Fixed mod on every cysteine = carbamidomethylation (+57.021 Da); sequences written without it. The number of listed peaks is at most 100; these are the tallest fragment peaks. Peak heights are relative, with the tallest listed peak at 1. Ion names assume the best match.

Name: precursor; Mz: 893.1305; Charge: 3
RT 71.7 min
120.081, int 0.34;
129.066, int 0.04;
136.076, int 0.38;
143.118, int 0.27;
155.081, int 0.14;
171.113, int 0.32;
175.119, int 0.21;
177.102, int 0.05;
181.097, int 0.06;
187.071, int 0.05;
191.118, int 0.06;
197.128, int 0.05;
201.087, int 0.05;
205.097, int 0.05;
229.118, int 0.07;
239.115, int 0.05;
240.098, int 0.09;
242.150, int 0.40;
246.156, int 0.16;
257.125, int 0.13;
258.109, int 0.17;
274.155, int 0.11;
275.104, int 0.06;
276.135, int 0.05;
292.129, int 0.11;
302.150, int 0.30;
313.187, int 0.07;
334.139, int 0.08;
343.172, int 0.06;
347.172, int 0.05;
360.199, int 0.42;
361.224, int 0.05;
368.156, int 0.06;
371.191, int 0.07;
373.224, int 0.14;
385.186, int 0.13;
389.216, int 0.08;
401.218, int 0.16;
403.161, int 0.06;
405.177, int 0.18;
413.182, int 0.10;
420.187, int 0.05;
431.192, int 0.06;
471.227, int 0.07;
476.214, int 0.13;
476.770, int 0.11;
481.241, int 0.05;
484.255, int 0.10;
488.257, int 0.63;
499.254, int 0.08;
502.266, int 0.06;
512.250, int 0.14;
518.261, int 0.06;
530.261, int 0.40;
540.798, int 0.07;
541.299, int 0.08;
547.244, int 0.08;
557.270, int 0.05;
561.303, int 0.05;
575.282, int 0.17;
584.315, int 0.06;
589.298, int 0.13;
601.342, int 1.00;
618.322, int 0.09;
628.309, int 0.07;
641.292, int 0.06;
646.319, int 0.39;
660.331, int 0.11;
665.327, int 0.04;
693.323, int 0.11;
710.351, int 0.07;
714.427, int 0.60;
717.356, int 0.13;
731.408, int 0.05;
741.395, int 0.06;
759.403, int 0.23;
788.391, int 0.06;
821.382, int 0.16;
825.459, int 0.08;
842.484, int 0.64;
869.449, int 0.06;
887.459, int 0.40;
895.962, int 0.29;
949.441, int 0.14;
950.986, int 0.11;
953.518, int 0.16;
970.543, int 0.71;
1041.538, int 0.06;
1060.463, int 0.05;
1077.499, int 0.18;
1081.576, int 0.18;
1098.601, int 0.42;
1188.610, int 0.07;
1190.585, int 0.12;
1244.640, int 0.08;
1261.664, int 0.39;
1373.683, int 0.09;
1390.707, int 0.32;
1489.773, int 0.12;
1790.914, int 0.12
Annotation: 175.119 y_1 | 246.156 y_2 | 360.199 y_3 | 488.257 y_4 | 601.342 y_5 | 714.427 y_6 | 842.484 y_7 | 970.543 y_8 | 1098.601 y_9 | 1261.664 y_10 | 1390.707 y_11 | 1489.773 y_12 | 1790.914 y_15 | 895.962 y_15++ | 171.113 b_2 | 242.150 b_3 | 389.216 b_4 | 575.282 b_6 | 646.319 b_7 | 759.403 b_8 | 887.459 b_9 | 1041.538 b_11 | 1188.610 b_12 | 343.172 y_3-NH3 | 471.227 y_4-NH3 | 584.315 y_5-NH3 | 825.459 y_7-NH3 | 953.518 y_8-NH3 | 1081.576 y_9-NH3 | 1244.640 y_10-NH3 | 1373.683 y_11-NH3 | 950.986 y_16-H2O++ | 557.270 b_6-H2O | 628.309 b_7-H2O | 741.395 b_8-H2O | 869.449 b_9-H2O | 143.118 a_2 | 361.224 a_4 | 618.322 a_7 | 731.408 a_8 | 155.081 internal PG | 177.102 internal FG-CO | 187.071 internal GE | 201.087 internal EA | 205.097 internal FG | 229.118 internal VE | 240.098 internal GEA-H2O | 257.125 internal QQ | 258.109 internal GEA | 276.135 internal AFG | 292.129 internal YQ | 302.150 internal PGF | 313.187 internal ALQ | 334.139 internal FGE | 371.191 internal GEAL | 385.186 internal QQQ | 401.218 internal PGFV | 405.177 internal AFGE | 420.187 internal YQQ | 530.261 internal PGFVE | 693.323 internal PGFVEY | 120.081 immonium F | 136.076 immonium Y
Likeliest peptide: AVAFGEALQPGFVEYQQQILQNAR
Est. probability: 99%
PTMs: none; Molecular formula: C121H185N33O36; Explained intensity: 80%; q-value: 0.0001; Organism: Dehalobacter restrictus; Measured neutral mass: 2676.370 Da; Stretches of unproven order: A1-V2, G5-E6, P10-G11

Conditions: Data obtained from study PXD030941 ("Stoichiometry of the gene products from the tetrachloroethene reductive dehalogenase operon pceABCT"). Derived from Dehalobacter restrictus. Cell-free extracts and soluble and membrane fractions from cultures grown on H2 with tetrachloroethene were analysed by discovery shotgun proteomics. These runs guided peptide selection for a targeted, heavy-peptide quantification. The enzyme used for digestion was trypsin. Spectra were acquired by HCD fragmentation; the instrument was Orbitrap Exploris 480.